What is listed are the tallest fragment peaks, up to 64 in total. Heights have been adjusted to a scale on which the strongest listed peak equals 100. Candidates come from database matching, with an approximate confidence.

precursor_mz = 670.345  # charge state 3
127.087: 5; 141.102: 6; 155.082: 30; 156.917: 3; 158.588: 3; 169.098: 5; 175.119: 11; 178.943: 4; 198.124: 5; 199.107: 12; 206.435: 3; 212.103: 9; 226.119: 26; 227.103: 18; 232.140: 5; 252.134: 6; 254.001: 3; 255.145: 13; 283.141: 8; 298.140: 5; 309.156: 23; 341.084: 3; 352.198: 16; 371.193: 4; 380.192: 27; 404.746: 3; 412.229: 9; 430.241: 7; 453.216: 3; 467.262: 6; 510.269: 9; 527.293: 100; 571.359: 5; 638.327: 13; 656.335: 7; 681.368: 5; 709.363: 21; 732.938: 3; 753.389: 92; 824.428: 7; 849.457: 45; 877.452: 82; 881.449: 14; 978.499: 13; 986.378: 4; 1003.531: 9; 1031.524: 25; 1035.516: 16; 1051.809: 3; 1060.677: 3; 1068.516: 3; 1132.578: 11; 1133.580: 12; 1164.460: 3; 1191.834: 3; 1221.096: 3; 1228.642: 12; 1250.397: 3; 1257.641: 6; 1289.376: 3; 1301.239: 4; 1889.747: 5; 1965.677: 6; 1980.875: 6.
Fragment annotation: y5 527.293, y7 753.389, b9 877.452, a9 849.457, internal PG 155.082, internal PGPGA 380.192, internal APG 226.119, b11 1031.524, internal PGPG 309.156, b7 709.363, internal PE 227.103, y11 1035.516, y9 881.449, b6 638.327, b5²⁺ 255.145, y10 978.499, internal PE-CO 199.107, y12 iso1 1133.580, y1 175.119, y12 1132.578, internal GPG 212.103, y5-NH3 510.269, b4 412.229, a11 1003.531, internal GPGA 283.141, y6 656.335, y4 430.241, y8 824.428, internal AP-CO 141.102, internal PGP 252.134, internal AP 169.098, internal PG-CO 127.087, internal PEA 298.140, a7 681.368
Interpretation: PSARPEAPAPGPGAPEPPSAR [firm, 99%]
Calculated mass: 2008.0126 Da; Bond coverage: 14 of 20; Observed mass: 2008.013 Da; Order not fixed by the main ion series: P1-R4, P8-A9, P18-A20

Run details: The origin of the sample is Homo sapiens. Proteins were proteolysed with trypsin. Fragmentation | HCD.